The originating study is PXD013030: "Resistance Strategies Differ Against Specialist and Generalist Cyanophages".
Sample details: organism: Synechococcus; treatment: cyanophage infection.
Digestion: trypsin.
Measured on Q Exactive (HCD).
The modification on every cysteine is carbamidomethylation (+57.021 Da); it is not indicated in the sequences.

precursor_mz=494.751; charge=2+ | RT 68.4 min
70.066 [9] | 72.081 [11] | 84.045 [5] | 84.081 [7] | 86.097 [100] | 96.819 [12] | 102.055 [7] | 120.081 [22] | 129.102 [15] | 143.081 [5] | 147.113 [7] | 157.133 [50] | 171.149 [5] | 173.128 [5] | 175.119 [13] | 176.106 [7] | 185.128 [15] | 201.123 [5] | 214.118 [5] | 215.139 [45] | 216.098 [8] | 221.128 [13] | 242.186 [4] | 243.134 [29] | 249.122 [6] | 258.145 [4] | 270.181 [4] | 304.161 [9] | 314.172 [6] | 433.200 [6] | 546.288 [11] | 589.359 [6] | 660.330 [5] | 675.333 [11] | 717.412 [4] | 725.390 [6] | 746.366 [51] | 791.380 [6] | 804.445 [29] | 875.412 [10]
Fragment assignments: Imm-L/I = 86.097 | y6 = 746.366 | a2 = 215.139 | b2 = 243.134 | y1 = 175.119 | y4 = 546.288 | y5 = 675.333 | y7 = 875.412 | y2 = 304.161 | Imm-E = 102.055 | y3 = 433.200 | b3 = 314.172 | Imm-E-H2O = 84.045
Putative peptide: LEAELEER
Probability: 0.99
Next best: n/a
Mods: none
Molecular formula: C41H69N11O17
Matched intensity: 53%
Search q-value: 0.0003
Residues whose order the peaks leave open: none